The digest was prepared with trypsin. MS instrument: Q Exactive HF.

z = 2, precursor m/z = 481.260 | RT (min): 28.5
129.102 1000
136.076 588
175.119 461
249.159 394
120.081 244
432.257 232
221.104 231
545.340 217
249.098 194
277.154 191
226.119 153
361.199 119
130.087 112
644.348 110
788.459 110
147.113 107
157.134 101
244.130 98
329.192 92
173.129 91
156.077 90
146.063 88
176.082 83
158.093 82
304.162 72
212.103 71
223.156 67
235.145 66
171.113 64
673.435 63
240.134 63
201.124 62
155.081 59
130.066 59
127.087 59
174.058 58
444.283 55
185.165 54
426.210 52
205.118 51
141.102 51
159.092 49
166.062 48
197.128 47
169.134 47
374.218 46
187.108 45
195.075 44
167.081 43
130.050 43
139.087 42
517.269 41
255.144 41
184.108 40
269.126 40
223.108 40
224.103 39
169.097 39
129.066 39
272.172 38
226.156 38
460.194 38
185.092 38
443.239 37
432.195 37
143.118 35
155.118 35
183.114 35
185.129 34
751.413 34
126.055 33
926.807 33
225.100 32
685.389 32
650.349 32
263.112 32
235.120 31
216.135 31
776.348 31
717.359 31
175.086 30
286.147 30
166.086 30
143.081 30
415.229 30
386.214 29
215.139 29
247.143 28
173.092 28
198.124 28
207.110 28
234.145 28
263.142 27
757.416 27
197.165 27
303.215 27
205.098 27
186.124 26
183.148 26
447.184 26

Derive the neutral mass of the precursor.
First m/z − 1.00728, then × 2: 960.505 Da.

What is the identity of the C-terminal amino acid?
That is arginine (R).

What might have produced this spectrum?
[Acetyl]-MDKIKER, probability 99%

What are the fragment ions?
a1 (146.063), y1-NH3 (158.093), b1 (174.058), y1 (175.119), y2-H2O (286.147), y2 (304.162), y3-NH3 (415.229), y3 (432.257), y4 (545.340), y5 (673.435), y6 (788.459)

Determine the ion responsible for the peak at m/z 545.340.
m/z 545.340 is due to y4, that is, the last 4 residues (IKER), charge 1+.

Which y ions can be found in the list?
y1, y2, y3, y4, y5 and y6.

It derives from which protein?
Fungal specific transcription factor domain family protein (ABL_09482, A0A124BYW3, Aspergillus niger), residues 1 to 7; the same sequence is also encoded elsewhere (other genes: 2).

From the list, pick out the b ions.
b1.